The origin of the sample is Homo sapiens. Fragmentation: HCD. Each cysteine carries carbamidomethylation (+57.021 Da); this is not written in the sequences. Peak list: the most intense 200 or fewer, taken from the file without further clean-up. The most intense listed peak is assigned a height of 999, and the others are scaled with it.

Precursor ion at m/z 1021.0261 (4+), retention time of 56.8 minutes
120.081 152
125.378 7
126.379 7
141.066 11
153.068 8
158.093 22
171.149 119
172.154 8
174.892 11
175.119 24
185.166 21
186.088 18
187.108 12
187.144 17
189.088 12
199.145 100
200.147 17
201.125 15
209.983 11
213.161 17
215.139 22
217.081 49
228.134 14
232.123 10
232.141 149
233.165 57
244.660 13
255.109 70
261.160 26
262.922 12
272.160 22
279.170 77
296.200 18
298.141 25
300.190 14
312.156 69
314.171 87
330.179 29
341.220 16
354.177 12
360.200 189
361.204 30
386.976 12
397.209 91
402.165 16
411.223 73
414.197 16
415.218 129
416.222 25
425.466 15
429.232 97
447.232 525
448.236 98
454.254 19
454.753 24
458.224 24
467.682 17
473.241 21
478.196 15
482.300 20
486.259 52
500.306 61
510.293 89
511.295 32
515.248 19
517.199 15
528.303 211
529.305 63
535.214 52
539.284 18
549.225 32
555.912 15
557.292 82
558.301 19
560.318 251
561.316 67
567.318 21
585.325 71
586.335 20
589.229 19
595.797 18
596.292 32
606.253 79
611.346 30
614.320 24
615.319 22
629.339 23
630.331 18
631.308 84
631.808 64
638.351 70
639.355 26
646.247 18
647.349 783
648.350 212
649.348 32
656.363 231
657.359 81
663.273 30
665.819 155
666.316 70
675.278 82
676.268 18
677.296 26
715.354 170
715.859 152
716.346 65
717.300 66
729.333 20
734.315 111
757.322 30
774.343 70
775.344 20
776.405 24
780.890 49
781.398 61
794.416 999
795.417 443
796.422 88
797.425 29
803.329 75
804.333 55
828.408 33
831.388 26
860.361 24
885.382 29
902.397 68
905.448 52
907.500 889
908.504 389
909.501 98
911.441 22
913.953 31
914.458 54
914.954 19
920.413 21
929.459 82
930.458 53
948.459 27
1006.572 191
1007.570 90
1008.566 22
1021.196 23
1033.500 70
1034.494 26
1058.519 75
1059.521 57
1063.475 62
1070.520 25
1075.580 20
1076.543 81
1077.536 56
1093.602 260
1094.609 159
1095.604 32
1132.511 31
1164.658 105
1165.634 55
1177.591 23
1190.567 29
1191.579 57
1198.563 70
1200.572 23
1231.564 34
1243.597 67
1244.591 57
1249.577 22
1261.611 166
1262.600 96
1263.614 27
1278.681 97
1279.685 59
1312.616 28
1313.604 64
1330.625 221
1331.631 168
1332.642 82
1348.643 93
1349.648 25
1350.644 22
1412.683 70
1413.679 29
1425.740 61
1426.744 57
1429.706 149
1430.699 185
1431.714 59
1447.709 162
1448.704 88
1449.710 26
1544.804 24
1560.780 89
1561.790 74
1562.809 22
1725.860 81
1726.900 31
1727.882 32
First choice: (ac)-GPDGKLLHSDAFPPPRVVDTLGAGDTFNASVIFSLSQGR
Assignment confidence: probable, 90%
Modifications: acetylation on the N-terminus
Molecular formula: C182H282N50O57
Share of listed intensity explained: 51%
Backbone bonds with an ion: 14 of 38
Protein match: Ketohexokinase (KHK, P50053)
Species: Homo sapiens
Measured neutral mass: 4080.075 Da
Order not shown by the fragments: G1-R16, V17-L21, G22-T26, N28-A29
Ions assigned: 175.12 y1, 232.14 y2, 360.20 y3, 447.23 y4, 560.32 y5, 647.35 y6, 794.42 y7, 907.50 y8, 454.25 y8^2, 1006.57 y9, 1093.60 y10, 1278.68 y12, 1425.74 y13, 913.95 y18^2, 1177.59 y23^2, 1727.88 b16, 158.09 y1-NH3, 629.34 y6-H2O, 776.41 y7-H2O, 1075.58 y10-H2O, 905.45 y18-NH3^2, 171.15 VV-CO internal, 185.17 VI-CO internal, 186.09 NA internal, 187.11 SV internal, 187.14 TL-CO internal, 189.09 DT-CO internal, 199.15 VV internal, 201.13 SL internal, 213.16 VI internal, 215.14 TL internal, 217.08 DT internal, 233.17 IF-CO internal, 261.16 IF internal, 272.16 TLG internal, 300.19 SVI internal, 314.17 VVD internal, 415.22 VVDT internal, 429.23 VDTL internal, 478.20 DTFN internal, 120.08 immonium F, 172.15 VV-CO internal isotope, 200.15 VV internal isotope, 361.20 y3 isotope, 416.22 VVDT internal isotope, 448.24 y4 isotope, 561.32 y5 isotope, 648.35 y6 isotope, 649.35 y6 2nd isotope, 795.42 y7 isotope, 796.42 y7 2nd isotope, 797.43 y7 3rd isotope, 908.50 y8 isotope, 909.50 y8 2nd isotope, 914.46 y18^2 isotope, 914.95 y18^2 2nd isotope, 1007.57 y9 isotope, 1008.57 y9 2nd isotope, 1094.61 y10 isotope, 1095.60 y10 2nd isotope, 1279.69 y12 isotope, 1426.74 y13 isotope